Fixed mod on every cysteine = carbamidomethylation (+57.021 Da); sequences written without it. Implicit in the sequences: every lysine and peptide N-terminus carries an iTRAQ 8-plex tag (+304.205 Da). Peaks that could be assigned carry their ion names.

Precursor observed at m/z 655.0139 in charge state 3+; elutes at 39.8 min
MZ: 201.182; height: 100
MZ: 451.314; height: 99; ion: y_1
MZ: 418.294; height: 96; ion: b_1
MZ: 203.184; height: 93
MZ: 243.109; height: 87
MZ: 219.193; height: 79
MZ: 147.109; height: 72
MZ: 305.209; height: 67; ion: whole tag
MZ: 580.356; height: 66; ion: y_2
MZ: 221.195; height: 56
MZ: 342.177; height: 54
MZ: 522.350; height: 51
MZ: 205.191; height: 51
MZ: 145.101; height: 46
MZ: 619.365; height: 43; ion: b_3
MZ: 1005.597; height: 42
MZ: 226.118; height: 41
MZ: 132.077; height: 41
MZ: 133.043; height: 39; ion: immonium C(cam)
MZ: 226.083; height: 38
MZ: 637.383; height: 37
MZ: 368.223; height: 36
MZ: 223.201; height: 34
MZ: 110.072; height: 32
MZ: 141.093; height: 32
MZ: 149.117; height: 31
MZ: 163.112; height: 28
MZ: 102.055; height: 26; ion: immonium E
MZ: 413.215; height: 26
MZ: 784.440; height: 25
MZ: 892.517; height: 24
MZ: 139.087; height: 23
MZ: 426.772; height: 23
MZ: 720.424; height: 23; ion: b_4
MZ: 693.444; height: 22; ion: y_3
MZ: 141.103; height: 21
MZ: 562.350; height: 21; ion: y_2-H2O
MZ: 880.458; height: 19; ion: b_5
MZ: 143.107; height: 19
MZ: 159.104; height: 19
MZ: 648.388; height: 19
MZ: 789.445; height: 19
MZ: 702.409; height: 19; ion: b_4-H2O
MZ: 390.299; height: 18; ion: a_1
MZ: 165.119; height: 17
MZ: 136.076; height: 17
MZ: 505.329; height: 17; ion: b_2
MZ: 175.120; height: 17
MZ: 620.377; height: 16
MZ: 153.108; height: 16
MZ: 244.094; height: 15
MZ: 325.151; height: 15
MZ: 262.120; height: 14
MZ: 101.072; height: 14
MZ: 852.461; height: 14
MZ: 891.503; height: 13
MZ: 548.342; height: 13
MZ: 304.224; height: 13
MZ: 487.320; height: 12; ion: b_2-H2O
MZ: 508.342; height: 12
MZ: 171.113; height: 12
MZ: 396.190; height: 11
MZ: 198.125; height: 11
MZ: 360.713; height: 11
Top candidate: LSNTCFNEIEK
ID confidence: secure
Mods: only the fixed ones
Molecular formula: C71[13C]14H139N21[15N]2O27S
Calculated monoisotopic mass: 1962.0342 Da
Error: -7.3 ppm
Matched intensity: 27%
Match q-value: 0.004
Precursor neutral mass: 1962.020 Da
Order not shown by the fragments: F6-E8

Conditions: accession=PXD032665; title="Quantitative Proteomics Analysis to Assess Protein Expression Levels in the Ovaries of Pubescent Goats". Source species: Capra hircus. Conditions of this sample: strain: Anhui white goat; material: ovary; itraq mix: prepubertal and pubertal ovaries. The digestion used trypsin. Spectra from Q Exactive HF.